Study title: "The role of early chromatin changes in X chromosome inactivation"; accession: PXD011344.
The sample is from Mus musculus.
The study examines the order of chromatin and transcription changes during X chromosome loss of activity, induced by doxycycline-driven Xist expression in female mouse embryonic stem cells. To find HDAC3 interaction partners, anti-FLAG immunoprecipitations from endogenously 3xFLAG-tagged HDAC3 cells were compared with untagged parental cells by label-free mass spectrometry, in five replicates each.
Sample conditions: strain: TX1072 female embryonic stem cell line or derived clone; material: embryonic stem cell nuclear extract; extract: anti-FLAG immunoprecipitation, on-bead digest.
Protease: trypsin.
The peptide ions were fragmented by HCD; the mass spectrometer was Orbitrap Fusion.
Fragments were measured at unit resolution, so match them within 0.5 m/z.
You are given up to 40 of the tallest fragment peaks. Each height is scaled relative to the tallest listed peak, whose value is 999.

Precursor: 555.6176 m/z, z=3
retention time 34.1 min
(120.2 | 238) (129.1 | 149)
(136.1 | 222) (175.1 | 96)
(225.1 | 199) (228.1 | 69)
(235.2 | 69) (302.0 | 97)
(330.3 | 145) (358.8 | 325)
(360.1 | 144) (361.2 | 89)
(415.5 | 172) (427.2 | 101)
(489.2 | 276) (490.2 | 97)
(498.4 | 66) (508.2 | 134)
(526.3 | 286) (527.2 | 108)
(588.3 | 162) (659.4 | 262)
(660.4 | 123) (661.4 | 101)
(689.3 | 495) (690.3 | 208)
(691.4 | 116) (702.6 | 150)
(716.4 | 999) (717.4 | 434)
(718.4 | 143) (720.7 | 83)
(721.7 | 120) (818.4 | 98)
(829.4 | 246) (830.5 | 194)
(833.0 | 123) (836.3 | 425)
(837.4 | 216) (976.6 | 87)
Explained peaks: [(360.1, "y3"), (489.2, "y4"), (302.0, "y5^2"), (659.4, "y6"), (330.3, "y6^2"), (716.4, "y7"), (358.8, "y7^2"), (829.4, "y8"), (415.5, "y8^2"), (976.6, "y9"), (720.7, "y13^2"), (225.1, "b2"), (427.2, "b4"), (526.3, "b5"), (689.3, "b6"), (836.3, "b7"), (129.1, "y1-H2O"), (508.2, "b5-H2O"), (498.4, "a5"), (120.2, "imm F"), (136.1, "imm Y"), (490.2, "y4+i"), (527.2, "b5+i"), (660.4, "y6+i"), (690.3, "b6+i"), (717.4, "y7+i"), (837.4, "b7+i")]
Interpretation: SHDSVYFLGGLEGRK [very strong]
Modified residues: none
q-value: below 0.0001